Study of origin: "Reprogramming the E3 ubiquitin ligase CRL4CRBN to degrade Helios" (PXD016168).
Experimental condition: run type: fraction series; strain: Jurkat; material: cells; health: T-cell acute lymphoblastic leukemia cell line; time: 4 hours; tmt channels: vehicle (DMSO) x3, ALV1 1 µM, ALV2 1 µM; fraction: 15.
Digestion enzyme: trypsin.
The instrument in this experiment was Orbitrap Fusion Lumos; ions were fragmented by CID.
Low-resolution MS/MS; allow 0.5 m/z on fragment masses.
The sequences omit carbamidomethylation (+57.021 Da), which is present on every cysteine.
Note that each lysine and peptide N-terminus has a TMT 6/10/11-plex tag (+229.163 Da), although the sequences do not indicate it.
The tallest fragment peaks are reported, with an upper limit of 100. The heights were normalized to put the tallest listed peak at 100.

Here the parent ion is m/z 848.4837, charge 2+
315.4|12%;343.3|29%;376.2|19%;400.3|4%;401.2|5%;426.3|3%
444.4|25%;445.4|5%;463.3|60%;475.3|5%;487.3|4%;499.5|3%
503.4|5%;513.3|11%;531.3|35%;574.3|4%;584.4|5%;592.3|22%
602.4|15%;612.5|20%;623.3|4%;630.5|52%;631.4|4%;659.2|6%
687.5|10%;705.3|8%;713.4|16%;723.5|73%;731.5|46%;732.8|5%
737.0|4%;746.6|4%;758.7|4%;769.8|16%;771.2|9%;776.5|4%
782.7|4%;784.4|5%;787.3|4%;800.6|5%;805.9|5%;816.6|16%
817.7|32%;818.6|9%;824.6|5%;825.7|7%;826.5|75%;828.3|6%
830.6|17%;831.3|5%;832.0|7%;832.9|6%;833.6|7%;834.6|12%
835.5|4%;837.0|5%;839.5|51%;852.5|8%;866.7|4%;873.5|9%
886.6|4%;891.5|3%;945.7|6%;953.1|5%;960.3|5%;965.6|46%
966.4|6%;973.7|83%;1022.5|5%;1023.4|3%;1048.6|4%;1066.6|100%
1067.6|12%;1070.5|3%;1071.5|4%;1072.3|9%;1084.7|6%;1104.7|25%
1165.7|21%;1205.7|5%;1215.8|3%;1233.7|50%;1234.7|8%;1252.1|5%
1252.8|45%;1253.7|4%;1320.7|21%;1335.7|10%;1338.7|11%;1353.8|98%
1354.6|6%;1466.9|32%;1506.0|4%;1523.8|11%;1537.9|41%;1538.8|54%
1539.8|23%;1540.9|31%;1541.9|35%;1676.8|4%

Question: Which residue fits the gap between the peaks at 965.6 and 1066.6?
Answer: The difference is 101.0, which corresponds to threonine (T), residue mass 101.0.

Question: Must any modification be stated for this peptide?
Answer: No modifications to list.

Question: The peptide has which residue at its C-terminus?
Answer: That is lysine (K).

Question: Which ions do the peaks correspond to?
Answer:
* 315.4 = a1
* 343.3 = b1
* 376.2 = y1
* 426.3 = b2-H2O
* 444.4 = b2
* 463.3 = y2
* 503.4 = a3
* 513.3 = b3-H2O
* 531.3 = b3
* 592.3 = y3
* 602.4 = a4
* 612.5 = b4-H2O
* 630.5 = b4
* 631.4 = b4 isotope
* 705.3 = y4-H2O
* 713.4 = b5-H2O
* 723.5 = y4
* 731.5 = b5
* 826.5 = b6-H2O
* 839.5 = parent-H2O++
* 852.5 = y5
* 945.7 = a7
* 965.6 = y6
* 966.4 = y6 isotope
* 973.7 = b7
* 1048.6 = y7-H2O
* 1066.6 = y7
* 1067.6 = y7 isotope
* 1104.7 = b8
* 1165.7 = y8
* 1205.7 = a9
* 1215.8 = b9-H2O
* 1233.7 = b9
* 1252.8 = y9
* 1253.7 = y9 isotope
* 1320.7 = b10
* 1335.7 = y10-H2O
* 1353.8 = y10
* 1354.6 = y10 isotope

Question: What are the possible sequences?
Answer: LTSVTLEMESK
Certainty: almost certain, 99%
Runners-up: none

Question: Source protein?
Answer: Centromere protein F (CENPF, P49454), residues 1613 to 1623.

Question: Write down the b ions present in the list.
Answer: b1, b2, b3, b4, b5, b7, b8, b9 and b10.

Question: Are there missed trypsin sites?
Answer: Missed sites: 0.